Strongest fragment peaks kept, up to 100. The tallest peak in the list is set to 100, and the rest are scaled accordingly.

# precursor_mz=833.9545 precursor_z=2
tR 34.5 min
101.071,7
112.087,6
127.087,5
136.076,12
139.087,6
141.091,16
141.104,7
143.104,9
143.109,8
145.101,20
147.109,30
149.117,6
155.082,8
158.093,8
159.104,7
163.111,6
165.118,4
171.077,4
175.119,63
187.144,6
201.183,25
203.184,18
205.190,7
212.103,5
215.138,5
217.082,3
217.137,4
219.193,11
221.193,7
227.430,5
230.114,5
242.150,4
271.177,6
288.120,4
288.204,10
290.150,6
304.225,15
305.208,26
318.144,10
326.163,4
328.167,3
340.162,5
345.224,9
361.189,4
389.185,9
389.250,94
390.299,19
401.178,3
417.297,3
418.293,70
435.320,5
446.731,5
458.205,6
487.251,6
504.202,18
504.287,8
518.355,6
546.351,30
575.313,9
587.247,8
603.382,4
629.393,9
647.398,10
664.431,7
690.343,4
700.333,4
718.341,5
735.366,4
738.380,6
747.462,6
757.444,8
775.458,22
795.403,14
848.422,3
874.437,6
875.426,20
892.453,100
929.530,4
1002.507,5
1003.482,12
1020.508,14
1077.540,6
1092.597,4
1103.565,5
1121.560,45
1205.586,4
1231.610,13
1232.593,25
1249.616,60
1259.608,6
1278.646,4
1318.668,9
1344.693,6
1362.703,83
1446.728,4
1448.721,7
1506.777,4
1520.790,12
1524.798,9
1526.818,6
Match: [iTRAQ8plex]-IQTQPGYAN[Deamidated]TLR, 99%
Mods: an iTRAQ 8-plex tag on the N-terminus and deamidation on N9
Precursor mass error: -2.9 ppm
Intensity explained: 67%
Bond coverage: 11 of 11
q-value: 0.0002
Source protein: Solute carrier family 25 member 3 (SLC25A3, A0A452G9E1)
Organism: Capra hircus
Measured neutral mass: 1665.894 Da
Order not fixed by the main ion series: none
Marked peaks:
- 101.07: Imm-Q
- 112.09: Imm-R-NH3
- 127.09: internal-PG-CO
- 136.08: Imm-Y
- 155.08: internal-PG
- 158.09: y(1)-NH3
- 175.12: y(1)
- 187.14: internal-TL-CO
- 212.10: internal-QT-H2O
- 215.14: internal-TL
- 217.08: internal-N[Deamidated]T
- 230.11: internal-QT
- 271.18: y(2)-NH3
- 288.12: internal-AN[Deamidated]T
- 288.20: y(2)
- 318.14: internal-PGY
- 389.25: y(3)
- 390.30: a(1)
- 418.29: b(1)
- 446.73: y(8)++
- 487.25: y(4)-NH3
- 504.29: y(4)
- 518.36: a(2)
- 546.35: b(2)
- 575.31: y(5)
- 629.39: b(3)-H2O
- 647.40: b(3)
- 738.38: y(6)
- 747.46: a(4)
- 757.44: b(4)-H2O
- 775.46: b(4)
- 795.40: y(7)
- 874.44: y(8)-H2O
- 875.43: y(8)-NH3
- 892.45: y(8)
- 929.53: b(6)
- 1002.51: y(9)-H2O
- 1003.48: y(9)-NH3
- 1020.51: y(9)
- 1092.60: b(7)
- 1103.57: y(10)-H2O
- 1121.56: y(10)
- 1231.61: y(11)-H2O
- 1232.59: y(11)-NH3
- 1249.62: y(11)
- 1278.65: b(9)
- 1362.70: b(10)-NH3

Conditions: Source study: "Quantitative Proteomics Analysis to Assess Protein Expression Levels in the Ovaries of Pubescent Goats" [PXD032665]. In terms of species, the sample is from Capra hircus. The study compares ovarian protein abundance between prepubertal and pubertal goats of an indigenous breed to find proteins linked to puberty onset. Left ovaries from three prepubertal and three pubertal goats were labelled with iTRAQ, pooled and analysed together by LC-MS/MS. Sample conditions: strain: Anhui white goat; material: ovary; itraq mix: prepubertal and pubertal ovaries. Digested with trypsin. The instrument was Q Exactive HF.